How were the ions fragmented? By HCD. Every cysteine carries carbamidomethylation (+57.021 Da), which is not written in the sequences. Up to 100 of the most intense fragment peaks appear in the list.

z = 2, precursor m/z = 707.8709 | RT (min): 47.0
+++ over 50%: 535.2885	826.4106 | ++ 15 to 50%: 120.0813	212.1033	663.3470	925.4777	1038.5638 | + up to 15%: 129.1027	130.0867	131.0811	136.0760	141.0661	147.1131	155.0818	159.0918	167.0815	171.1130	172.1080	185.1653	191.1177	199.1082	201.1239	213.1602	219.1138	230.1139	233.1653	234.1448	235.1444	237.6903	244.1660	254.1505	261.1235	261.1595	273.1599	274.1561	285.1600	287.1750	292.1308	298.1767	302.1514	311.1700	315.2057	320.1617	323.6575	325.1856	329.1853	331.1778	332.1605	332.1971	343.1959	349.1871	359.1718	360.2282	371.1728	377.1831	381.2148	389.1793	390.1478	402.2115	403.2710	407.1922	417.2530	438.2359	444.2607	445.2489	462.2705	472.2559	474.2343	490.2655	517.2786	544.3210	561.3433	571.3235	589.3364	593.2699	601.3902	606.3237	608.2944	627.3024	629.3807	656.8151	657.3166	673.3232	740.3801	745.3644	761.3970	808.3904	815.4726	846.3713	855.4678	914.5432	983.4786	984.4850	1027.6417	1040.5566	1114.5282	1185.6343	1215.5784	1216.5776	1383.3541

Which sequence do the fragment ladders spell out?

The 2+ precursor at m/z 707.8709 corresponds to a neutral mass of 1413.727 Da.

y series, reading in from the C-terminus, initial value water plus a proton (19.018):
y1 147.1131: +128.0953 = K
y2 234.1448: +87.0317 = S
y3 381.2148: +147.0700 = F
y4 438.2359: +57.0211 = G
y5 535.2885: +97.0526 = P
y6 606.3237: +71.0352 = A
y7 663.3470: +57.0233 = G
y8 826.4106: +163.0636 = Y
y9 925.4777: +99.0671 = V
y10 1038.5638: +113.0861 = L/I
y11 1185.6343: +147.0705 = F
From the last y ion up to MH+: 229.10 = a gap that could be Q + T

Here is the b series, read from the N-terminus and starting from a proton (1.007):
b(n) 230.1139: +229.1066 = a gap that could be Q + T
b(n) 377.1831: +147.0692 = F
b(n) 490.2655: +113.0824 = L/I
b(n) 589.3364: +99.0709 = V

Sequence with mass gaps: <229.1066>FLVYGAPGFSK. L is written for L/I.

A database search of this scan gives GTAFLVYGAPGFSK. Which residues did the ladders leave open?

229.1066: GTA, 229.106 by calculation
Total: 1413.729 Da calculated, 1413.727 Da from the precursor.

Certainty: 99%
Peak identities:
  120.0813 imm. F
  129.1027 y1-H2O+
  130.0867 y1-NH3+
  131.0811 a2+
  136.0760 imm. Y
  141.0661 b2-H2O+
  147.1131 y1+
  155.0818 internal PG
  185.1653 internal LV-CO
  191.1177 internal AF-CO
  212.1033 b3-H2O+
  213.1602 internal LV
  219.1138 internal AF
  230.1139 b3+
  233.1653 internal FL-CO
  234.1448 y2+
  261.1595 internal FL
  292.1308 internal YGA
  302.1514 internal PGF
  320.1617 internal TAF
  332.1971 internal AFL
  349.1871 a4+
  359.1718 b4-H2O+
  360.2282 internal FLV
  377.1831 b4+
  381.2148 y3+
  438.2359 y4+
  462.2705 a5+
  472.2559 b5-H2O+
  490.2655 b5+
  517.2786 y5-H2O+
  535.2885 y5+
  561.3433 a6+
  571.3235 b6-H2O+
  589.3364 b6+
  606.3237 y6+
  663.3470 y7+
  826.4106 y8+
  925.4777 y9+
  1038.5638 y10+
  1185.6343 y11+